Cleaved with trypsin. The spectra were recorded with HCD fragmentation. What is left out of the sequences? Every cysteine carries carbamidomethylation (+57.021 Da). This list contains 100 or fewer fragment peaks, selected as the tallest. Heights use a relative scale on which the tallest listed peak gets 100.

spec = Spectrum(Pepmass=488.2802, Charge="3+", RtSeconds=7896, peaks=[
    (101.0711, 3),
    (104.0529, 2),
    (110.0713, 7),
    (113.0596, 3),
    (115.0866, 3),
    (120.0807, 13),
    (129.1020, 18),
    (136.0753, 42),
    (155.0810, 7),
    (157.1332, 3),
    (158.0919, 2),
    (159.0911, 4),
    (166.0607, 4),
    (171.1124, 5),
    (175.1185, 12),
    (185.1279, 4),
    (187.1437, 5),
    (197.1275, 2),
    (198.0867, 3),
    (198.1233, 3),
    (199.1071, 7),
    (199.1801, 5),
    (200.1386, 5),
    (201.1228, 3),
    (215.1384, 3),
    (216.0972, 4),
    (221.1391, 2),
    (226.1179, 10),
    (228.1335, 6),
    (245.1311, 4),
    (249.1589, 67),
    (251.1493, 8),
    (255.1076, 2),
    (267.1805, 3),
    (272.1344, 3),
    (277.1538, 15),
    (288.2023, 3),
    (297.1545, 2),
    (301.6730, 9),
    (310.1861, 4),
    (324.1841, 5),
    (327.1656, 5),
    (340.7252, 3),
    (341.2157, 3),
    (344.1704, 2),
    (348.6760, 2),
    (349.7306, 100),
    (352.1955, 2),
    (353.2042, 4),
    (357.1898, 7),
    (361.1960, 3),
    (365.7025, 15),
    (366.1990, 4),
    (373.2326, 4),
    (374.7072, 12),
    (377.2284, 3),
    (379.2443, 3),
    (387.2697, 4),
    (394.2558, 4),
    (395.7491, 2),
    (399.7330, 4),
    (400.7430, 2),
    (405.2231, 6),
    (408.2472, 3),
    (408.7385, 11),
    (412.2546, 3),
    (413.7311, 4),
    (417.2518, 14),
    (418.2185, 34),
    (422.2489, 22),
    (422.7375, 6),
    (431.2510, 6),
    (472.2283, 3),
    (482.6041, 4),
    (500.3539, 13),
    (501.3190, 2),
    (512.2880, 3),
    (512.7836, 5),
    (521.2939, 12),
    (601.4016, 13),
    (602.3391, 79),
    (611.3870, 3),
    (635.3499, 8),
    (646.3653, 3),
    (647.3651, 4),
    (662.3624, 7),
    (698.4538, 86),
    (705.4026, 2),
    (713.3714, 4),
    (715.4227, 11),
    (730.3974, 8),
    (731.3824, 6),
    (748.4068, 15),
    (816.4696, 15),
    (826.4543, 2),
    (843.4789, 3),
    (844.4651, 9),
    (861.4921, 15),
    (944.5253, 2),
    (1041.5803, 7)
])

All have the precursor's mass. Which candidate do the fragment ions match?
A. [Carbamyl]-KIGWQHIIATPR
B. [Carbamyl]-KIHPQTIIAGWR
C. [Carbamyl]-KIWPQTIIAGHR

Answer: B
Matching the b and y ions to the spectrum gives 2 for A, 20 for B and 2 for C.

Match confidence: secure, 99%
Peak identities: 101.0711 Imm-Q, 110.0713 Imm-H, 157.1332 int. IA-CO, 158.0919 y1-NH3, 159.0911 Imm-W, 175.1185 y1, 185.1279 int. IA, 187.1437 int. TI-CO, 197.1275 int. TI-H2O, 198.1233 int. PQ-CO, 215.1384 int. TI, 226.1179 int. PQ, 245.1311 y4^2, 251.1493 b4-H2O^2, 267.1805 b2-H2O, 301.6730 y5^2, 324.1841 b5^2, 327.1656 int. PQT, 344.1704 y2-NH3, 361.1960 y2, 365.7025 b6-H2O^2, 374.7072 b6^2, 394.2558 a3, 399.7330 y7-H2O^2, 405.2231 b3-NH3, 408.7385 y7^2, 418.2185 y3, 422.2489 b3, 422.7375 b7-NH3^2, 431.2510 b7^2, 472.2283 y4-NH3, 482.6041 prec-NH3^3, 512.2880 y9-H2O^2, 512.7836 y9-NH3^2, 521.2939 y9^2, 602.3391 y5, 646.3653 y11^2, 647.3651 b5, 715.4227 y6, 730.3974 b6-H2O, 731.3824 b6-NH3, 748.4068 b6, 816.4696 y7, 843.4789 b7-H2O, 844.4651 b7-NH3, 861.4921 b7, 944.5253 y8, 1041.5803 y9